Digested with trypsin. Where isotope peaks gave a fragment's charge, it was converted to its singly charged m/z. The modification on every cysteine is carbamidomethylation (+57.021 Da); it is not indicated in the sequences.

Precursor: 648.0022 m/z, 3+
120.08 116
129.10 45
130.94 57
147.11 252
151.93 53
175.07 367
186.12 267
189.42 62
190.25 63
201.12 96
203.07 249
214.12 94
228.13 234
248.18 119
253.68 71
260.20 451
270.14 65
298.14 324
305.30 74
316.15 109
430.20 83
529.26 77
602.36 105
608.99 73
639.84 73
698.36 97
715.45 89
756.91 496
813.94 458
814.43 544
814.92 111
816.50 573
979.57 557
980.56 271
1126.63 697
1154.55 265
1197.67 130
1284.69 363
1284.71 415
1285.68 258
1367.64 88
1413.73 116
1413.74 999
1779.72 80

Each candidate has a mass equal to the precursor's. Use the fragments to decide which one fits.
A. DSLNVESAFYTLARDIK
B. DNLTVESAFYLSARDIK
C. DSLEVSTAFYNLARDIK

A (DSLNVESAFYTLARDIK). Series b and y, matched ions: 16 for A, 3 for B and 7 for C.

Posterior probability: 0.99
Fragment annotation:
  147.11 y1
  260.20 y2
  602.36 y5
  715.45 y6
  816.50 y7
  979.57 y8
  1126.63 y9
  1197.67 y10
  1284.69 y11
  1413.74 y12
  756.91 y13++
  813.94 y14++
  203.07 b2
  316.15 b3
  430.20 b4
  529.26 b5
  129.10 y1-H2O
  698.36 y12-H2O++
  298.14 b3-H2O
  175.07 a2
  186.12 int NV-CO
  201.12 int SL
  214.12 int NV
  228.13 int LN
  120.08 Imm-F
  814.43 y14++ isotope